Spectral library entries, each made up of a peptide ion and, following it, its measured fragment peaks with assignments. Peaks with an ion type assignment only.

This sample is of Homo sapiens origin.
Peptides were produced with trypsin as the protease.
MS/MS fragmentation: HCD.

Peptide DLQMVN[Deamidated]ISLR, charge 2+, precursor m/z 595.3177
1) {201.123, 100.0%} = a(2)
2) {833.452, 79.1%} = y(7)
3) {603.346, 66.6%} = y(5)
4) {702.417, 65.7%} = y(6)
5) {101.071, 50.5%} = Q immonium
6) {488.319, 39.4%} = y(4)
7) {357.177, 38.0%} = b(3)
8) {229.118, 37.5%} = b(2)
9) {961.514, 37.3%} = y(8)
10) {472.253, 35.0%} = y(8)-18^2
11) {175.119, 31.4%} = y(1)
12) {375.233, 26.5%} = y(3)
13) {187.108, 17.5%} = int VN[Deamidated]-28
14) {944.482, 8.7%} = y(8)-17
15) {104.053, 7.3%} = M immonium
16) {215.102, 7.0%} = int VN[Deamidated]
17) {288.203, 6.5%} = y(2)
18) {260.105, 6.3%} = int QM
19) {488.217, 6.0%} = b(4)
Estimated probability: 99%